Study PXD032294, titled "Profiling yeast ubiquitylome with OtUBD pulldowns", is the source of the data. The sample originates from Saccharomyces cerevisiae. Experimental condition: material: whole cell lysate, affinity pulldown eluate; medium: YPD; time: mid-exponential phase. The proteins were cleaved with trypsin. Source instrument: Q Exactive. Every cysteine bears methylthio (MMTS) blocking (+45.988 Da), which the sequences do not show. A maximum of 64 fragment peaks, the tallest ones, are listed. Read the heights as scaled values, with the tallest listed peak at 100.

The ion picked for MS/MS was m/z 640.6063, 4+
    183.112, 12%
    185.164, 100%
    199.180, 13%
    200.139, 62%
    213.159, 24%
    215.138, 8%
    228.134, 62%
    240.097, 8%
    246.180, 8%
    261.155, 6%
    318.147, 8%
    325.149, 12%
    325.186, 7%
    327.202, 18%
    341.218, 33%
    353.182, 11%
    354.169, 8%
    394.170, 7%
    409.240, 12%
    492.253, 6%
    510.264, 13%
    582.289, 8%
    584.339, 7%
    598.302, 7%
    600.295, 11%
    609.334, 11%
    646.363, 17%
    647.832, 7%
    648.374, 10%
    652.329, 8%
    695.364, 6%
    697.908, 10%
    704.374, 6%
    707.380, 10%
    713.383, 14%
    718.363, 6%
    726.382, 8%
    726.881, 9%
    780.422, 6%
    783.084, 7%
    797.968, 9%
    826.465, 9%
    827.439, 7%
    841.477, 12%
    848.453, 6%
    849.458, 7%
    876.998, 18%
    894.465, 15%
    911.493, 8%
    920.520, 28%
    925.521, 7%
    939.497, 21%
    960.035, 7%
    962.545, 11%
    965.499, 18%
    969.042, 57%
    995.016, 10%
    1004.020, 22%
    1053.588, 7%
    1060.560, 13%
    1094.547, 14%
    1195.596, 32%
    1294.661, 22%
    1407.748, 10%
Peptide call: VINLIEGGKDIIVTEANKQDYVK 99%
Molecular formula: C114H191N29O37 | Theoretical neutral mass: 2558.3956 Da | Error: +0.2 ppm | Share of listed intensity explained: 57% | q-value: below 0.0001 | Organism: Saccharomyces cerevisiae | Measured neutral mass: 2558.396 Da
Identified fragments: 185.164 [a2], 228.134 [IN internal], 200.139 [IN-CO internal], 341.218 [INL internal], 1195.596 [y10], 213.159 [b2], 1004.020 [y18^2+], 1294.661 [y11], 939.497 [y17^2+], 965.499 [y8], 327.202 [b3], 894.465 [y7], 1094.547 [y9], 1060.560 [y19^2+], 409.240 [y3], 1407.748 [y12], 707.380 [y19^3+], 995.016 [y18-H2O^2+], 246.180 [y2], 652.329 [y5], 598.302 [y10^2+], 647.832 [y11^2+], 783.084 [y21^3+], 704.374 [y12^2+], 780.422 [y6], 695.364 [y12-H2O^2+]